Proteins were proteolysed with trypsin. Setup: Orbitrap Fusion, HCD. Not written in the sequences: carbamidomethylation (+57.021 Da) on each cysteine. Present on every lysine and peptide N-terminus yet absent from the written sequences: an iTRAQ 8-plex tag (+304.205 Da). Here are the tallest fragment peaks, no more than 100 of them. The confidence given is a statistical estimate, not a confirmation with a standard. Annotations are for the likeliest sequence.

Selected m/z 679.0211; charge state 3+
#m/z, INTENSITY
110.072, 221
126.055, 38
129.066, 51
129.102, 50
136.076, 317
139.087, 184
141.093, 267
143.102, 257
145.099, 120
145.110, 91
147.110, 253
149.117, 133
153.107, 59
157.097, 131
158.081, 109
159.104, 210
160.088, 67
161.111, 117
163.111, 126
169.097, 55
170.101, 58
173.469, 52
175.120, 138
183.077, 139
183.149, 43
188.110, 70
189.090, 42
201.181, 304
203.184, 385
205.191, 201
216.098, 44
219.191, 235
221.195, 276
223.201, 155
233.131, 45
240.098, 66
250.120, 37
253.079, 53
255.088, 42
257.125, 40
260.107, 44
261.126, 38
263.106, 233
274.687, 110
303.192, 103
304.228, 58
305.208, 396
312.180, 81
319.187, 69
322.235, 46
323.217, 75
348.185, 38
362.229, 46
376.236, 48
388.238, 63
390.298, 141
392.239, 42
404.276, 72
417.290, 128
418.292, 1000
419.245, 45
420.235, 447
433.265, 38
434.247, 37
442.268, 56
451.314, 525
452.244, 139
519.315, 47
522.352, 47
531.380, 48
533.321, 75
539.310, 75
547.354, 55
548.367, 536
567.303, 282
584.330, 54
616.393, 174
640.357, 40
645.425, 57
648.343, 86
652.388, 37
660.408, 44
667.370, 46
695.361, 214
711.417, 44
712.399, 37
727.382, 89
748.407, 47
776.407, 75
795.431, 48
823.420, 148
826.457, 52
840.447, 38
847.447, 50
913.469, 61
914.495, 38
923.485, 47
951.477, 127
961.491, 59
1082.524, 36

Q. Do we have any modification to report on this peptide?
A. None.

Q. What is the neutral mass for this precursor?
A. 2034.041 Da, where the mass equals 3 times (m/z − 1.00728).

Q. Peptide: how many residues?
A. The peptide is 11 residues long.

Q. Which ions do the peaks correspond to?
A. 451.314 y1 | 548.367 y2 | 274.687 y2^2 | 420.235 b1 | 567.303 b2 | 695.361 b3 | 823.420 b4 | 951.477 b5 | 1082.524 b6 | 392.239 a1 | 539.310 a2 | 667.370 a3 | 923.485 a5 | 136.076 imm Y | 305.208 intact tag

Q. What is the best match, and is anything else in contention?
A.
1. DFQQQMQNYPK | 0.99

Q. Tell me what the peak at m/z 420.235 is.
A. The peak at m/z 420.235 is assigned to b1, which represents the first residue (D), charge 1+.

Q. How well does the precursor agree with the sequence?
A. From the calculated m/z, 679.0224, an error of -1.9 ppm follows.

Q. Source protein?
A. Tetraspanin (CD63, A0A0B8RZP2), residues 118 to 128.

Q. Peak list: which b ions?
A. b1, b2, b3, b4, b5 and b6.